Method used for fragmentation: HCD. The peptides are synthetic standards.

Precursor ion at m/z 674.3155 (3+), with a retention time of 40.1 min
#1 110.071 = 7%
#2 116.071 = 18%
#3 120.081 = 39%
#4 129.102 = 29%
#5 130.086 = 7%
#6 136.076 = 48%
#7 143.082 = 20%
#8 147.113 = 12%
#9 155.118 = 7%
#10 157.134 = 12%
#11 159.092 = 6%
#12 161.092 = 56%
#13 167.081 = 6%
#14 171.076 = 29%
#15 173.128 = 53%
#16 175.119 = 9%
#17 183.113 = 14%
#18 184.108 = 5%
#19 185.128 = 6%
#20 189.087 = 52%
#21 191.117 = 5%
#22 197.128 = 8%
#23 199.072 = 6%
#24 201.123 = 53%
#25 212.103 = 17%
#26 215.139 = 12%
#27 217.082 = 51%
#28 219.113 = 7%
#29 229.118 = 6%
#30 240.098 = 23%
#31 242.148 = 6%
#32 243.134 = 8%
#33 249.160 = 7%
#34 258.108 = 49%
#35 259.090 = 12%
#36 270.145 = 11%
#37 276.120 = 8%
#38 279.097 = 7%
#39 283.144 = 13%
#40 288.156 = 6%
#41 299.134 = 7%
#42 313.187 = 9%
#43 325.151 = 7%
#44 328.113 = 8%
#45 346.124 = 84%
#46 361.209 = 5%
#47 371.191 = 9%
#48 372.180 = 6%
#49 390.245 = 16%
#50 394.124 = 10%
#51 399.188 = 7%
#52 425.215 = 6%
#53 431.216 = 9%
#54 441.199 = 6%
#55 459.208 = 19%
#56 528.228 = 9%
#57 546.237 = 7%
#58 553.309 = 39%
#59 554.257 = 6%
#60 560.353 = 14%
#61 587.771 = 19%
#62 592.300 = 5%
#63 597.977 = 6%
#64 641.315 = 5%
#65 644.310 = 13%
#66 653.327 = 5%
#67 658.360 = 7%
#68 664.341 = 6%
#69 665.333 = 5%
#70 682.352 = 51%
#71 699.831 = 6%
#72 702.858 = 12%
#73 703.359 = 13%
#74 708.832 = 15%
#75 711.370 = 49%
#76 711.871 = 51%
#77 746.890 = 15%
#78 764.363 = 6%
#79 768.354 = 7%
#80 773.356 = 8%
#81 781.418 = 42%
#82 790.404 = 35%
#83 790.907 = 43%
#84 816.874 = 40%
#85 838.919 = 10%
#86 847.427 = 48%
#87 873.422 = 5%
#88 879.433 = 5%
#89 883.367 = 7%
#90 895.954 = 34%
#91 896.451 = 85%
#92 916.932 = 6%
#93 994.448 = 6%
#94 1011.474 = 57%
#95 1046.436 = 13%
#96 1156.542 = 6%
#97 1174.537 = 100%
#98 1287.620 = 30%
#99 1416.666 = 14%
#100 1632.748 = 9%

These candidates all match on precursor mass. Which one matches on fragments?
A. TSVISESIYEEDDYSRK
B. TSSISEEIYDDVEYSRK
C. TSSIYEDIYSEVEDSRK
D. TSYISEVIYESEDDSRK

TSSISEEIYDDVEYSRK, candidate B. Matched b and y fragment ions: 6 for A, 20 for B, 8 for C and 4 for D.

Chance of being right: 99%
Peaks accounted for: y(1) at 147.113; y(3) at 390.245; y(4) at 553.309; y(5) at 682.352; y(6) at 781.418; y(7) at 896.451; y(8) at 1011.474; y(9) at 1174.537; y(9)^2 at 587.771; y(10) at 1287.620; y(10)^2 at 644.310; y(11) at 1416.666; y(11)^2 at 708.832; y(12)^2 at 773.356; y(13) at 1632.748; y(13)^2 at 816.874; y(14)^2 at 873.422; y(15)^2 at 916.932; b(2) at 189.087; b(3) at 276.120; y(1)-18 at 129.102; y(1)-17 at 130.086; y(5)-18 at 664.341; y(5)-17 at 665.333; y(8)-17 at 994.448; y(9)-18 at 1156.542; y(11)-18^2 at 699.831; b(2)-18 at 171.076; b(3)-18 at 258.108; b(4)-18 at 371.191; a(2) at 161.092; internal SI-28 at 173.128; internal SI-18 at 183.113; internal SE-18 at 199.072; internal SI at 201.123; internal EI-28 at 215.139; internal SE at 217.082; internal VE at 229.118; internal EI at 243.134; internal EE at 259.090; internal SSI-18 at 270.145; internal YD at 279.097; internal SSI at 288.156; internal SEE-18 at 328.113; internal SEE at 346.124; internal YDD at 394.124; internal ISEE at 459.208; imm(Y) at 136.076